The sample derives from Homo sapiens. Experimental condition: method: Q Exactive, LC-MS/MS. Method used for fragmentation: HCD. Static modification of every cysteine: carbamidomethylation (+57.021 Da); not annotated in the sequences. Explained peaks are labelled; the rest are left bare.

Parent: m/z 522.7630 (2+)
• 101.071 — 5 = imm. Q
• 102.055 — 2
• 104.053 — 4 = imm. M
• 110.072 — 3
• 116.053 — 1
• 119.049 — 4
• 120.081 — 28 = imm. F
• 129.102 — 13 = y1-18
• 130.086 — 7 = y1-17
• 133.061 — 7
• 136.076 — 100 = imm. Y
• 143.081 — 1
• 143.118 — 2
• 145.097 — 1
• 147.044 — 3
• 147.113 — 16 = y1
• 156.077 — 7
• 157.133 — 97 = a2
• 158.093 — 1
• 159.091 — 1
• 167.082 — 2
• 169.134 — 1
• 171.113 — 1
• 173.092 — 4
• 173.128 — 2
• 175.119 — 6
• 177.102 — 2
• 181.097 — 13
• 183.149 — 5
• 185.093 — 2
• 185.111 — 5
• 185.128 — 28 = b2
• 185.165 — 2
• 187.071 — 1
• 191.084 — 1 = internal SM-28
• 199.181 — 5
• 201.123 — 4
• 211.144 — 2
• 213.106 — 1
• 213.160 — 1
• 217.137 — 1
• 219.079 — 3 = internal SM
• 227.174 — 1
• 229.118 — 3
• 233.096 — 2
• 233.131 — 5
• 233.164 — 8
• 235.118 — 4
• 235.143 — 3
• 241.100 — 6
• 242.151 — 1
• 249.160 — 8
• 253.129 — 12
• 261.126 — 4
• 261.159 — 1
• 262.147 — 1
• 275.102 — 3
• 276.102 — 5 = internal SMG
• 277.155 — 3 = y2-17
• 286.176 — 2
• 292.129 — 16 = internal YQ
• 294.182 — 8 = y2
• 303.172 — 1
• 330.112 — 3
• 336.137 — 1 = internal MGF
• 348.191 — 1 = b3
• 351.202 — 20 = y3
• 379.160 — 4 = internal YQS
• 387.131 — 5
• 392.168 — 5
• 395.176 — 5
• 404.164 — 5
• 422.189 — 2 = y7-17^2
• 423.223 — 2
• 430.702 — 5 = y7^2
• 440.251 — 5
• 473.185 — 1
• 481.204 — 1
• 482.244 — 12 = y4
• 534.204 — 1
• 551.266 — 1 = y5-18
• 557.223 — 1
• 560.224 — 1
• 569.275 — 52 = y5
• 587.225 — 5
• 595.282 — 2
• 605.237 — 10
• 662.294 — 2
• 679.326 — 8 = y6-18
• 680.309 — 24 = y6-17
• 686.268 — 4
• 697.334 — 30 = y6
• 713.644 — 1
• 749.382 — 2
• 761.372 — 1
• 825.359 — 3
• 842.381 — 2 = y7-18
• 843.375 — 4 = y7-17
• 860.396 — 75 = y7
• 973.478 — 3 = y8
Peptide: ALYQSMGFK [confident, 99%]
PTMs: none; Formula: C48H73N11O13S; Calculated mass: 1043.5110 Da; Mass error: +0.4 ppm; Intensity explained: 72%; Organism: Homo sapiens; Measured neutral mass: 1043.511 Da; Residues the ladder does not order: none